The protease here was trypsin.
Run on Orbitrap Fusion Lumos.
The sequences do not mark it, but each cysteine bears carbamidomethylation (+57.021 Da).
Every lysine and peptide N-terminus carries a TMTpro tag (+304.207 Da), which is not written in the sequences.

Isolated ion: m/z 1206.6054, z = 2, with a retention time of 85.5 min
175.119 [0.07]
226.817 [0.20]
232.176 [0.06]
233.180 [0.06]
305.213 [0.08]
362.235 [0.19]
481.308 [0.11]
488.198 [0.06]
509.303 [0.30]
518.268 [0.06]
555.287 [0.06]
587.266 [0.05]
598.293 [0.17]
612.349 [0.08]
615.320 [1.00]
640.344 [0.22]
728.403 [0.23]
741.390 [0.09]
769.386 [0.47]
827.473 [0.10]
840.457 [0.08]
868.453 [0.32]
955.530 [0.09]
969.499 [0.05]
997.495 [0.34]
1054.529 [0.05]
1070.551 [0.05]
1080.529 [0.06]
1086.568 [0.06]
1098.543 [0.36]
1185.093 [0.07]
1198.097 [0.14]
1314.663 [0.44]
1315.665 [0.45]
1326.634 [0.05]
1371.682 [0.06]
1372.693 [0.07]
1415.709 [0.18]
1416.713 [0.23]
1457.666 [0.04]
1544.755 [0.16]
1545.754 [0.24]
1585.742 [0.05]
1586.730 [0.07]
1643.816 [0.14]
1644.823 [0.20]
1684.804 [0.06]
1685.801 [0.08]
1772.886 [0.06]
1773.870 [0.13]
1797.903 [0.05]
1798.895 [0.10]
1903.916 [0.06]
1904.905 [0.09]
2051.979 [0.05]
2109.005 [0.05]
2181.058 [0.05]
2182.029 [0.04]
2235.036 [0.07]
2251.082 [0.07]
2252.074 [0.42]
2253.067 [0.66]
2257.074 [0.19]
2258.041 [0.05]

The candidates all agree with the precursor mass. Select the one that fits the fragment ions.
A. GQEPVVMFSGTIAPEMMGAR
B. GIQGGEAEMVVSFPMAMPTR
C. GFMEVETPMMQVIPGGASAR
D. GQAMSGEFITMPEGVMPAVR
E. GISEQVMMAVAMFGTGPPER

Answer: C, GFMEVETPMMQVIPGGASAR. b and y ions matched to peaks: 2 for A, 2 for B, 23 for C, 2 for D and 3 for E.

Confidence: 99%
Peak identities: 615.320 y7 | 769.386 b4 | 1315.665 y13 13C | 1314.663 y13 | 1098.543 b7 | 997.495 b6 | 868.453 b5 | 509.303 b2 | 1545.754 y15 13C | 728.403 y8 | 1416.713 y14 13C | 640.344 b3 | 1644.823 y16 13C | 362.235 b1 | 1415.709 y14 | 598.293 y7-NH3 | 1544.755 y15 | 1198.097 prec-NH3(2+) | 1643.816 y16 | 481.308 a2 | 827.473 y9 | 1904.905 y18 13C | 741.390 a4 | 955.530 y10 | 840.457 a5 | 612.349 a3 | 1685.801 b12 13C | 305.213 tag ion | 175.119 y1 | 1684.804 b12 | 1080.529 b7-H2O | 1086.568 y11 | 488.198 int. PMMQ | 518.268 y6 | 1903.916 y18 | 1070.551 a7 | 969.499 a6 | 587.266 int. PMMQV | 1585.742 b11 | 1326.634 b9 | 1457.666 b10